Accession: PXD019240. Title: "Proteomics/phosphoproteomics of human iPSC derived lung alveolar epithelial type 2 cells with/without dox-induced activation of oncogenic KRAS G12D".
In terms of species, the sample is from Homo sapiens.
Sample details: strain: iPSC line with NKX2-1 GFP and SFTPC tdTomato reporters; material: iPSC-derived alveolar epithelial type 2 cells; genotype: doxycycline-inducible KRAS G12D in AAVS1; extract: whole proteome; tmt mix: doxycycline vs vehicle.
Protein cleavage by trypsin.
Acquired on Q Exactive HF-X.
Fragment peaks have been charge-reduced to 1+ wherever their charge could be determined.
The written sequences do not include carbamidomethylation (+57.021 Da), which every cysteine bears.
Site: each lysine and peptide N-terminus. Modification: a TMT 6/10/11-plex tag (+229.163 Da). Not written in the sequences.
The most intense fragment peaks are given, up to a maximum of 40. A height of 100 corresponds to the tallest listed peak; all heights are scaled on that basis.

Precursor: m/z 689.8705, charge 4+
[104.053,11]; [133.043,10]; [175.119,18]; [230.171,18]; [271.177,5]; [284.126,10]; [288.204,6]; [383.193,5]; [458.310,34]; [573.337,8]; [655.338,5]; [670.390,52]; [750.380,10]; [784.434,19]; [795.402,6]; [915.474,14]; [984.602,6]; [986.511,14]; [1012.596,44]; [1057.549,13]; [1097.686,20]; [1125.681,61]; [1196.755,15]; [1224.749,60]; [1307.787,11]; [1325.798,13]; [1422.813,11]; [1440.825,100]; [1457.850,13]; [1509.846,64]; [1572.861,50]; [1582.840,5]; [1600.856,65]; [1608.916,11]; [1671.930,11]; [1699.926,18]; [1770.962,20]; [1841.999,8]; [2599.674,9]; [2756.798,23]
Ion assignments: 175.119 (y1); 288.204 (y2); 458.310 (y4); 573.337 (y5); 670.390 (y6); 784.434 (y7); 915.474 (y8); 986.511 (y9); 1057.549 (y10); 655.338 (b4); 1012.596 (b5); 1125.681 (b6); 1224.749 (b7); 1325.798 (b8); 1440.825 (b9); 1600.856 (b10); 1699.926 (b11); 1770.962 (b12); 1841.999 (b13); 271.177 (y2-NH3); 1307.787 (b8-H2O); 1422.813 (b9-H2O); 1582.840 (b10-H2O); 984.602 (a5); 1097.686 (a6); 1196.755 (a7); 1572.861 (a10); 1671.930 (a11); 284.126 (internal-PDA); 383.193 (internal-PDAV); 104.053 (immonium M); 133.043 (immonium C(cam)); 230.171 (whole tag)
What it could be:
1. SHSNKLVTDCVAAMNPDAVLR (confidence 0.99)
Modified residues: only the fixed ones; Elemental formula: C111[13C]8H200N32[15N]2O36S2; Share of listed intensity explained: 85%; Bonds covered: 16 of 20; Species: Homo sapiens; Precursor neutral mass: 2755.453 Da